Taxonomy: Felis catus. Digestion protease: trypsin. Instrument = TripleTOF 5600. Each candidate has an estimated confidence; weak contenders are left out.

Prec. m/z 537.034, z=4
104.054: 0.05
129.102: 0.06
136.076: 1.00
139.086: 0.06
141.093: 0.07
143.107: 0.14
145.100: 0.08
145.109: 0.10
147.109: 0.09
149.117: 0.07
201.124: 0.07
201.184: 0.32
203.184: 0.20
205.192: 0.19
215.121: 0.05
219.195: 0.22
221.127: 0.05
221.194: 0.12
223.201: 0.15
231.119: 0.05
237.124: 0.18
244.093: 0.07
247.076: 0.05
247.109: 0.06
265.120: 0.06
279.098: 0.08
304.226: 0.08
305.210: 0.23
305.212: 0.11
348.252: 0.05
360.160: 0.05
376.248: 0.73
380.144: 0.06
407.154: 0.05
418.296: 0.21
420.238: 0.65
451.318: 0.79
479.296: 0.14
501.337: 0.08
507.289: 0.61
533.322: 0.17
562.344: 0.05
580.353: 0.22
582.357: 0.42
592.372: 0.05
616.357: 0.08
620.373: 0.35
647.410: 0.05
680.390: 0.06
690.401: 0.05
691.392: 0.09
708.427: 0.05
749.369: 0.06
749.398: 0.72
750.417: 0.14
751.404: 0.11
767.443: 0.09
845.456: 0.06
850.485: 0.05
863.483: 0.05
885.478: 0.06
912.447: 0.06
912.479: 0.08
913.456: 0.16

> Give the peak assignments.
451.318 is y1; 580.353 is y2; 708.427 is y3; 376.248 is b1; 507.289 is b2; 620.373 is b3; 767.443 is b4; 562.344 is y2-H2O; 690.401 is y3-H2O; 691.392 is y3-NH3; 850.485 is b5-H2O; 348.252 is a1; 479.296 is a2; 592.372 is a3; 237.124 is TY-CO internal; 244.093 is DQ internal; 247.109 is TY-H2O internal; 265.120 is TY internal; 279.098 is YD internal; 380.144 is TYD internal; 407.154 is YDQ internal; 104.054 is immonium M; 136.076 is immonium Y; 305.212 is cleaved tag

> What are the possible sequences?
(+304.21)-AMLFTYDQYQEK(+304.21)
Confidence in the match: 99%

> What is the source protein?
C1q domain-containing protein (ADIPOQ, A0ABI7ZDP2), residues 263 to 274; it is shared, with other genes numbering 2.

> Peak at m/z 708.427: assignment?
Ion y3 is the peak at m/z 708.427: the last 3 residues (QEK), charge 1+.

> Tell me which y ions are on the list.
y1, y2 and y3.

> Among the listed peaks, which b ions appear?
b1, b2, b3 and b4.